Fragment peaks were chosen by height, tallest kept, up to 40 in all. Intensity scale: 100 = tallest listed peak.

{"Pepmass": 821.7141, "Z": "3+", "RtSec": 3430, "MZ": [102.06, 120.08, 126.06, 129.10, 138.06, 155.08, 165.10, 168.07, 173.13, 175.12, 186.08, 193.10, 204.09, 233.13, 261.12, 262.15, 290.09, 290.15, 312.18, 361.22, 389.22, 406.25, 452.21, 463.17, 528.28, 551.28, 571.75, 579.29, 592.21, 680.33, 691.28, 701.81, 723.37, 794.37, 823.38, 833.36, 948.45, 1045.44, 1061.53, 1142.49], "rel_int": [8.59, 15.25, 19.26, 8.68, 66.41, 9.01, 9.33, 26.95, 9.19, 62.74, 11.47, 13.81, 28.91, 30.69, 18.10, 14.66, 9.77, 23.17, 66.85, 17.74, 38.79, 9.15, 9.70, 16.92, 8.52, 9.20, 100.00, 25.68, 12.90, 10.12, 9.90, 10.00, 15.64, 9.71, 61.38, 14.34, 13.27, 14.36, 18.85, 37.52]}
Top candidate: LFQEEFPGIPYPPDAAVEC[+47.9847]HR, 90%
PTMs: trioxidation on C19
Chemical formula: C111H159N27O35S
Monoisotopic mass: 2462.1213 Da
Intensity explained: 60%
Cleavages seen: 12 of 20
Measured neutral mass: 2462.120 Da
Ion assignments:
mz,ion
571.75,y(10)++
312.18,y(2)
175.12,y(1)
389.22,b(3)
1142.49,y(10)
233.13,int PY-CO
1061.53,b(9)
261.12,int PY
361.22,a(3)
463.17,y(3)
120.08,Imm-F
1045.44,y(9)
833.36,y(7)
948.45,b(8)
592.21,y(4)
701.81,y(12)++
691.28,y(5)
794.37,b(6)
452.21,int PPDAA
551.28,int PPDAAV
155.08,int PG
102.06,Imm-E
528.28,int PGIPY

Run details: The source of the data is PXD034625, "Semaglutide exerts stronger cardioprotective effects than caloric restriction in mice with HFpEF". Origin (species): Mus musculus. Sample details: material: blood plasma. For digestion, trypsin was used. Spectra were acquired by HCD fragmentation.